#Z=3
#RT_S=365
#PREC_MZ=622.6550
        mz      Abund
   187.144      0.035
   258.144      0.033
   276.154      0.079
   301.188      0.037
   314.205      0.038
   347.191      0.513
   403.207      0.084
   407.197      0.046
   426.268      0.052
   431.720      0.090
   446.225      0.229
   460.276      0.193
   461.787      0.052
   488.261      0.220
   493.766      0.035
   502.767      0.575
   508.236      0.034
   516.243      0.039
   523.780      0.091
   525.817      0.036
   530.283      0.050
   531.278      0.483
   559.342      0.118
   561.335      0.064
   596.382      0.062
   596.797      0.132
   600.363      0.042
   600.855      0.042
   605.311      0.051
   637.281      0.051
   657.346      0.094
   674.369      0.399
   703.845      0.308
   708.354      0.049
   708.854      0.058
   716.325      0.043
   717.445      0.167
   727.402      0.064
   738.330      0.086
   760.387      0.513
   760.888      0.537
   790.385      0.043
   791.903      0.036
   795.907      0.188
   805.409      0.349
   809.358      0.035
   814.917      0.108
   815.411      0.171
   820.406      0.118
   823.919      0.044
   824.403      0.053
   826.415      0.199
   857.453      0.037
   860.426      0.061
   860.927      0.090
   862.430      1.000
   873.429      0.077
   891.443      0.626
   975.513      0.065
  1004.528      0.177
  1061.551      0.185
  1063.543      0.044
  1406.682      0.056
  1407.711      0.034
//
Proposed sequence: TLAEELYALGMDVLAEK [confident, 99%]
Mods: none | Formula: C83H136N18O28S | Error: -3.2 ppm | Matched intensity: 51% | Cleavages seen: 11 of 16 | Measured neutral mass: 1864.943 Da | Residues whose order the peaks leave open: T1-L2, A3-L6, E16-K17
Explained peaks:
- y(2), 276.154
- y(3), 347.191
- y(4), 460.276
- y(5), 559.342
- y(6), 674.369
- y(7), 805.409
- y(7)++, 403.207
- y(8), 862.430
- y(8)++, 431.720
- y(9), 975.513
- y(9)++, 488.261
- y(10)++, 523.780
- y(11)++, 605.311
- y(15)++, 826.415
- b(6), 657.346
- b(7), 820.406
- b(8), 891.443
- b(9), 1004.528
- b(10), 1061.551
- b(13), 1406.682
- y(2)-H2O, 258.144
- y(11)-NH3++, 596.797
- b(8)-H2O, 873.429
- a(2), 187.144

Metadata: enzyme=trypsin. How were the spectra acquired? On LTQ Orbitrap Velos, using CID.